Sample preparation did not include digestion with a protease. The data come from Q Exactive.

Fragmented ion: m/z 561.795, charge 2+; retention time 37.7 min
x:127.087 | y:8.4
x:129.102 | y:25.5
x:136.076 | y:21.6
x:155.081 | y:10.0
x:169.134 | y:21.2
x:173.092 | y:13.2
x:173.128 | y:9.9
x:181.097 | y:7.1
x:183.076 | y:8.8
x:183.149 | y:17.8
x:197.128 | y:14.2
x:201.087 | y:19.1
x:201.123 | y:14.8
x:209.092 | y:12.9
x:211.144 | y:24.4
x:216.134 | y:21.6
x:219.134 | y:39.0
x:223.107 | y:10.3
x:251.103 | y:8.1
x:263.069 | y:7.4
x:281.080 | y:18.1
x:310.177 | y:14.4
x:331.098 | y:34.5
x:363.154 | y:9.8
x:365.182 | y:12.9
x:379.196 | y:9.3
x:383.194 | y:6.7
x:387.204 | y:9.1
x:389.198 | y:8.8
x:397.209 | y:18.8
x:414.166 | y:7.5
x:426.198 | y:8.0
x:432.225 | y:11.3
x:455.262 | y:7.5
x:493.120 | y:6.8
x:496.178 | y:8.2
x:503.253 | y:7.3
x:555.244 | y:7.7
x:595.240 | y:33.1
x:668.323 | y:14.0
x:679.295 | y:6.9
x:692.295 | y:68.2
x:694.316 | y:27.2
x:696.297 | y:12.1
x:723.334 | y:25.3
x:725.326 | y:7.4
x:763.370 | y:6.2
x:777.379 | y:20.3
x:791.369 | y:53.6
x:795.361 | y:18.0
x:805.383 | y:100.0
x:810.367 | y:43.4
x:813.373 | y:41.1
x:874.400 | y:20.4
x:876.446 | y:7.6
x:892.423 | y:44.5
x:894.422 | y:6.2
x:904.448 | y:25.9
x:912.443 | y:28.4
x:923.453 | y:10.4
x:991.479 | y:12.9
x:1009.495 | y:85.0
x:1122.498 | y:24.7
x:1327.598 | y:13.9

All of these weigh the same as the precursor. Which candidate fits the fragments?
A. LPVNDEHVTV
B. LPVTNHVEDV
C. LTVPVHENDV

A.

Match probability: 99%
Peak annotations: 219.134: y2; 455.262: y4; 813.373: y7; 912.443: y8; 1009.495: y9; 211.144: b2; 668.323: b6; 805.383: b7; 904.448: b8; 503.253: b9++; 201.123: y2-H2O; 795.361: y7-H2O; 991.479: y9-H2O; 183.149: a2; 426.198: int(PVND); 496.178: int(NDEH); 555.244: int(PVNDE); 692.295: int(PVNDEH)
Probably mixed in: EAISYYSKY [z=2] - 201.087: b2; 310.177: y2; 397.209: y3; 723.334: y5; 810.367: y6; 923.453: y7